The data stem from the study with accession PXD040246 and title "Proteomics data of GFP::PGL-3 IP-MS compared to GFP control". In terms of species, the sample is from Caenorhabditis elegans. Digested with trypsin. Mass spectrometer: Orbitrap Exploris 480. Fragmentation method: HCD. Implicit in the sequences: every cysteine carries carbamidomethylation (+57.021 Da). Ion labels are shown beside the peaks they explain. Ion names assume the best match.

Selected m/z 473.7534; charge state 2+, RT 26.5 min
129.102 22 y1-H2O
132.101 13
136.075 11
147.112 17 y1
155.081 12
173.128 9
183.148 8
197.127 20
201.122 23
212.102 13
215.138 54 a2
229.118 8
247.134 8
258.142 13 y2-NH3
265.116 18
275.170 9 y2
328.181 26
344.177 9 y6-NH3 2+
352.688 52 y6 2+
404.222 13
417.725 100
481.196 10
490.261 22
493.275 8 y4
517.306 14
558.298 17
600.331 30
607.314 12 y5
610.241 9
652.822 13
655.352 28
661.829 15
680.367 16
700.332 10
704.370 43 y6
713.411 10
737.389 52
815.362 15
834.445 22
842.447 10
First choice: ELPNAFQK
Certainty: 99%
Elemental formula: C43H67N11O13
Calculated monoisotopic mass: 945.4920 Da
Precursor error: +0.3 ppm
Share of listed intensity explained: 29%
Cleavages seen: 5 of 7
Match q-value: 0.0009
From protein: Rab3 GTPase-activating protein catalytic subunit (rbg-1, Q93538)
Protein positions: 353-360
Neutral mass: 945.492 Da
Residues whose order the peaks leave open: E1-L2, A5-F6